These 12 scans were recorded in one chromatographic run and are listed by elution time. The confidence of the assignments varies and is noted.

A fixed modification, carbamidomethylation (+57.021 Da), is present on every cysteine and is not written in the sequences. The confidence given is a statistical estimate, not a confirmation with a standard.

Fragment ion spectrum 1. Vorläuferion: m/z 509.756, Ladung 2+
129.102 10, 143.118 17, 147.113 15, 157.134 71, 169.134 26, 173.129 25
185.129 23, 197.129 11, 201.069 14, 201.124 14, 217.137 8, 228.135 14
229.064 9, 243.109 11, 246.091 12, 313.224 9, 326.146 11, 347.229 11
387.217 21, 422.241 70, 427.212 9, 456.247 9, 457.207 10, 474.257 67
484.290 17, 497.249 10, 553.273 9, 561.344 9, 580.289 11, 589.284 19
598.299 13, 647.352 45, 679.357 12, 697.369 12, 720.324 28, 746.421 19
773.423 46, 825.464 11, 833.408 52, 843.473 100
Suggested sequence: MNPDLMVAK
Conf.: 55%
Peak assignments: {"y1": 147.113, "y5": 561.344, "y7": 773.423, "y7(2+)": 387.217, "b2": 246.091, "y1-18": 129.102, "y2-17": 201.124, "b2-17": 229.064}

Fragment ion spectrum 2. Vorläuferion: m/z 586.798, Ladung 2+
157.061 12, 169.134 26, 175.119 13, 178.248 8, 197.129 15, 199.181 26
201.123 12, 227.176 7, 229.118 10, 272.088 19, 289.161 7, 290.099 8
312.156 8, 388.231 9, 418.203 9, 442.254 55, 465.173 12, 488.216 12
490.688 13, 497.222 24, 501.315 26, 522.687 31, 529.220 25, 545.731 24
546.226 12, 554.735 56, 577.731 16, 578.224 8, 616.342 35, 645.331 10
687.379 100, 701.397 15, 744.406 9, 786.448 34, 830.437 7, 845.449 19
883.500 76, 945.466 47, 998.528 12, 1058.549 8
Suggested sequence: SSDPVADLVNR
Conf.: 99%
Molecular formula: C48H81N15O19 | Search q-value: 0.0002
Peak assignments: {"y1": 175.119, "y2": 289.161, "y3": 388.231, "y4": 501.315, "y5": 616.342, "y6": 687.379, "y7": 786.448, "y8": 883.500, "y8(2+)": 442.254, "y9": 998.528, "b3": 290.099, "b2-18": 157.061, "b3-18": 272.088, "int. PV-28": 169.134, "int. PV": 197.129, "int. DL-28": 201.123, "int. DL": 229.118, "int. DPV": 312.156}

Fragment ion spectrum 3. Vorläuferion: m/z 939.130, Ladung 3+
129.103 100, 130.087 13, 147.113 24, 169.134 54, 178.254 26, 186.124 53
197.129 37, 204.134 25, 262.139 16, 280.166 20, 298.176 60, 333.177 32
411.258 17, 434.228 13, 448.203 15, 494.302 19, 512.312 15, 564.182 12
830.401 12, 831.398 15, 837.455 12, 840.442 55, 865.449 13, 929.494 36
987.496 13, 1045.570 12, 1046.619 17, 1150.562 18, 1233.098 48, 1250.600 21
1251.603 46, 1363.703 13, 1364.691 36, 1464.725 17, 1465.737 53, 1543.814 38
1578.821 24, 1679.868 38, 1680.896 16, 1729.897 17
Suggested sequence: YGKPYDEATDTYQRPPLVADVTEGK isolated at M+2
Conf.: 90%
Molecular formula: C125H189N31O43 | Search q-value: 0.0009
Peak assignments: {"y1": 147.113, "y2": 204.134, "y3": 333.177, "y4": 434.228, "y15(2+)": 837.455, "y22(2+)": 1233.098, "y1-18": 129.103, "y1-17": 130.087, "y2-18": 186.124}

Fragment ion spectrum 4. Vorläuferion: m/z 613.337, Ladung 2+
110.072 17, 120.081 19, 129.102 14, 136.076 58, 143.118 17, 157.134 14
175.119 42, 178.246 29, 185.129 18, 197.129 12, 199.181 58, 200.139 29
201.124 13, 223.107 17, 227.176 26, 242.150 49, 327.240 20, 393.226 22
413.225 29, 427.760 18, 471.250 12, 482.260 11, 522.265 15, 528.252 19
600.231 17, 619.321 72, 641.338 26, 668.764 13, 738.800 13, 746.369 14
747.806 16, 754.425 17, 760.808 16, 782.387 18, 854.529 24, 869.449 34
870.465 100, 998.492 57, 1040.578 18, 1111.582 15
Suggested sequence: LLEDLLDHTR isolated at M+1
Conf.: 99%
Molecular formula: C53H89N15O18 | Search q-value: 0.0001
Peak assignments: {"y1": 175.119, "y3": 413.225, "y4": 528.252, "y5": 641.338, "y6": 754.425, "y7": 869.449, "y8": 998.492, "y9": 1111.582, "b2": 227.176, "b4": 471.250, "a2": 199.181, "imm. H": 110.072}

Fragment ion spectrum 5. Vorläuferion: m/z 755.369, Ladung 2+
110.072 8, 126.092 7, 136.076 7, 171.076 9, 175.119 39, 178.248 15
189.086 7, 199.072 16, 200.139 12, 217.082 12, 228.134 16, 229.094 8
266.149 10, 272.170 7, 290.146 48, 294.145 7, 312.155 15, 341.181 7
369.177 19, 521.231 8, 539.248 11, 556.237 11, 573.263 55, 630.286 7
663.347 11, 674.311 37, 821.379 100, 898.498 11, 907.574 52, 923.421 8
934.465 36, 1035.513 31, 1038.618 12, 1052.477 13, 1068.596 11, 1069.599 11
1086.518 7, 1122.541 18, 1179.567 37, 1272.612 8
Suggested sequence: ESLGSTIFTPADDR isolated at M+1
Conf.: 99%
Molecular formula: C64H101N17O25 | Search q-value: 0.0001
Peak assignments: {"y1": 175.119, "y2": 290.146, "y5": 573.263, "y6": 674.311, "y7": 821.379, "y8": 934.465, "y9": 1035.513, "y10": 1122.541, "y11": 1179.567, "b2": 217.082, "y5-17": 556.237, "b2-18": 199.072, "b3-18": 312.155, "b4-18": 369.177, "a2": 189.086}

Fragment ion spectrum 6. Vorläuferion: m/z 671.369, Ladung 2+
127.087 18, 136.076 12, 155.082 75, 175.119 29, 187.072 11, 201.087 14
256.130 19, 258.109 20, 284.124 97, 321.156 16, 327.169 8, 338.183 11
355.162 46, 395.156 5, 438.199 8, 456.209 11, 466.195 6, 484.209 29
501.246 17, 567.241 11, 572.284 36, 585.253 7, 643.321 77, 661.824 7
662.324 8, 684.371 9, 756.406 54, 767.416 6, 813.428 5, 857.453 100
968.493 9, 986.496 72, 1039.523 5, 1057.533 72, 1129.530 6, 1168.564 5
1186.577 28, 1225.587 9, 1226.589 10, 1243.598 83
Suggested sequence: MLMVVGLGNPGPR isolated at M+1
Conf.: 35%
Peak assignments: {"y1": 175.119, "y8": 767.416}

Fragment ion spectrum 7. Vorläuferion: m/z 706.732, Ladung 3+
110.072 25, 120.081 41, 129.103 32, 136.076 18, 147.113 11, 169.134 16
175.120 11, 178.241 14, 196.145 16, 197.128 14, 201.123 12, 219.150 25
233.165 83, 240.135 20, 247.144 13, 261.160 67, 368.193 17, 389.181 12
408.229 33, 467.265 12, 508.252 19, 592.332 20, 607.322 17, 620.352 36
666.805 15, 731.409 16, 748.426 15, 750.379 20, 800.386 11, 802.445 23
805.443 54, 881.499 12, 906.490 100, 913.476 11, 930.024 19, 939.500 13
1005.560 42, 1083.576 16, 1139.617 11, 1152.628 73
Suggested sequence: EKPPLELAVSLHAVTNELR isolated at M+2
Conf.: 90%
Molecular formula: C94H158N26O29 | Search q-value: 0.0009
Peak assignments: {"y1": 175.120, "y6": 731.409, "y7": 802.445, "y8": 939.500, "y10": 1139.617, "y16(2+)": 881.499, "y17(2+)": 930.024, "y17(3+)": 620.352, "b2-18": 240.135, "b17-17(2+)": 906.490, "imm. H": 110.072}

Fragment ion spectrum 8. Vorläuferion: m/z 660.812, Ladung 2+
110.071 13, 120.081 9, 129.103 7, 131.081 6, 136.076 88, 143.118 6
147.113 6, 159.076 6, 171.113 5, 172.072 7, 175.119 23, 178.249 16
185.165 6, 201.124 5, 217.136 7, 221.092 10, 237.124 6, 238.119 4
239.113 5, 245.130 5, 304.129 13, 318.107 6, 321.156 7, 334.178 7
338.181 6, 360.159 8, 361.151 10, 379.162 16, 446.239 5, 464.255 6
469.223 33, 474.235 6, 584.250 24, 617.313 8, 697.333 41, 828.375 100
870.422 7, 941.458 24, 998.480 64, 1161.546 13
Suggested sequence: GTYGIMLDMYR isolated at M+1
Conf.: 99%
Molecular formula: C58H90N14O17S2 | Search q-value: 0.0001
Peak assignments: {"y1": 175.119, "y2": 338.181, "y3": 469.223, "y4": 584.250, "y5": 697.333, "y6": 828.375, "y7": 941.458, "y8": 998.480, "y9": 1161.546, "b2": 159.076, "b4": 379.162, "y2-17": 321.156, "b3-18": 304.129, "b4-18": 361.151, "b5-18": 474.235, "a2": 131.081, "int. GI-28": 143.118, "int. GI": 171.113, "int. IM-28": 217.136, "int. YG": 221.092, "int. IM": 245.130, "int. YGI": 334.178, "int. MLD": 360.159, "imm. Y": 136.076}

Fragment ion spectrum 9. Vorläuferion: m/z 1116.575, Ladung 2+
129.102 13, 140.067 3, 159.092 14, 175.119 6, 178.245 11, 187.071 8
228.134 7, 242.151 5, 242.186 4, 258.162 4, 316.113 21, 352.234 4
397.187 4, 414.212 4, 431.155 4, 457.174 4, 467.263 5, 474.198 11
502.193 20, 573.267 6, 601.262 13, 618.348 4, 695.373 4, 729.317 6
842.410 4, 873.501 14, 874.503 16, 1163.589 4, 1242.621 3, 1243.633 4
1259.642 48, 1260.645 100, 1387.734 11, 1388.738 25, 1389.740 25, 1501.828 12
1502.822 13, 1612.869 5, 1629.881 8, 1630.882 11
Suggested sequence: ADEWVQLKPSSDAALALGMAR isolated at M+3
Conf.: 99%
Molecular formula: C97H157N27O31S | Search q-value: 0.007
Peak assignments: {"y1": 175.119, "y6": 618.348, "y9": 873.501, "y13": 1259.642, "y14": 1387.734, "b2": 187.071, "b3": 316.113, "b4": 502.193, "b5": 601.262, "b6": 729.317, "b7": 842.410, "y13-17": 1242.621, "a4": 474.198, "a5": 573.267, "int. ALG": 242.151, "int. WVQ": 414.212, "int. DEW": 431.155, "imm. W": 159.092, "y9 isotope": 874.503, "y13-17 isotope": 1243.633, "y13 isotope": 1260.645, "y14 isotope": 1388.738, "y14 2nd isotope": 1389.740}

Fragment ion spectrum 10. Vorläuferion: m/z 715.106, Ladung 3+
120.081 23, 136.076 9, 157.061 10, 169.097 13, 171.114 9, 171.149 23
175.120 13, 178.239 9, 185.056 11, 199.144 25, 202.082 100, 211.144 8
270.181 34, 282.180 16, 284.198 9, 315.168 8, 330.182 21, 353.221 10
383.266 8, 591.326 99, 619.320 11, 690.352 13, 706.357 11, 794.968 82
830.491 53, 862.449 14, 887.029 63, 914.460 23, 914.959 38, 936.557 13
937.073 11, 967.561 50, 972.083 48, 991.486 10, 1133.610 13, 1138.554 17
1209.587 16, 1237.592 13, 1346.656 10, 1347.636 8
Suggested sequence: VVAVLAPLAAAVIVTRPNNPR isolated at M+2
Conf.: 90%
Molecular formula: C97H169N29O25 | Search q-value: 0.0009
Peak assignments: {"y1": 175.120, "y15(2+)": 794.968, "y16(2+)": 830.491, "y17(2+)": 887.029, "y18(2+)": 936.557, "y19(2+)": 972.083, "b2": 199.144, "b3": 270.181, "a2": 171.149, "int. LAP": 282.180, "int. AVL": 284.198, "int. APLA": 353.221, "int. VAVL": 383.266}

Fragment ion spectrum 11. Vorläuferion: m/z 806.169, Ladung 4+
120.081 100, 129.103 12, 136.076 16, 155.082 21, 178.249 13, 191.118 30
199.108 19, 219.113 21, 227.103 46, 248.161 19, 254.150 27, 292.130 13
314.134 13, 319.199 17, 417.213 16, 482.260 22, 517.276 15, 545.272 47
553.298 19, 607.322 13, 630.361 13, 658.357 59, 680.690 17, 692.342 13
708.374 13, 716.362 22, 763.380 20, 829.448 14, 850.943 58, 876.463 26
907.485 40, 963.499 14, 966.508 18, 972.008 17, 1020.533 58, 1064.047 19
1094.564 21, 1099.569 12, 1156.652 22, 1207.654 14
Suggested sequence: FAPGVYGAIFASPEIGVEAHIQHLYAYATK isolated at M+1
Conf.: 99%
Molecular formula: C153H222N36O41 | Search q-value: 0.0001
Peak assignments: {"y2": 248.161, "y3": 319.199, "y4": 482.260, "y5": 553.298, "y6": 716.362, "y7": 829.448, "y8": 966.508, "y10": 1207.654, "y12(2+)": 708.374, "y15(2+)": 850.943, "y16(2+)": 907.485, "y17(2+)": 972.008, "y18(2+)": 1020.533, "y18(3+)": 680.690, "y20(2+)": 1099.569, "b2": 219.113, "b7": 692.342, "b8": 763.380, "b9": 876.463, "b11": 1094.564, "b21(2+)": 1064.047, "y1-18": 129.103, "y17-17(2+)": 963.499, "a2": 191.118, "int. PG": 155.082, "int. PE-28": 199.108, "int. PE": 227.103, "int. PGV": 254.150, "int. YGA": 292.130, "int. SPE": 314.134, "int. PGVY": 417.213, "int. PGVYGA": 545.272, "imm. F": 120.081, "imm. Y": 136.076}

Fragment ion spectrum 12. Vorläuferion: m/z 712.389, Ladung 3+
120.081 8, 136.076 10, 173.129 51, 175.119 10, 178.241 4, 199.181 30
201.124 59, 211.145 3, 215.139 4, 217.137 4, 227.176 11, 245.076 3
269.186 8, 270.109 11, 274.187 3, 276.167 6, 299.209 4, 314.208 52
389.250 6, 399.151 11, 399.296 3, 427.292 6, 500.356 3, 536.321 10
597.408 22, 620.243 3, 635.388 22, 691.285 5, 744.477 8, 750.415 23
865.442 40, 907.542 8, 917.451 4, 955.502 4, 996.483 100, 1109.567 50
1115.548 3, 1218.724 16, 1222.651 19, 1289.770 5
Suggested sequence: LLDYGFHAPTIYFPLIVR
Conf.: 90%
Molecular formula: C106H155N23O24 | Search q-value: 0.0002
Peak assignments: {"y1": 175.119, "y2": 274.187, "y4": 500.356, "y5": 597.408, "y5(2+)": 299.209, "y6": 744.477, "y7": 907.542, "y10": 1218.724, "y11": 1289.770, "b2": 227.176, "b8": 917.451, "b10": 1115.548, "a2": 199.181, "a3": 314.208, "int. PL": 211.145, "int. TI": 215.139, "imm. F": 120.081, "imm. Y": 136.076}

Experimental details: Organism: Moorella thermoacetica ATCC 39073. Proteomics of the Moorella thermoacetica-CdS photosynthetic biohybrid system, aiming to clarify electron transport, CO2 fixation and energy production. Sample conditions: strain: ATCC 39073. The protein sample was treated with trypsin for digestion. Instrument: Orbitrap Fusion Lumos (fragmentation by HCD).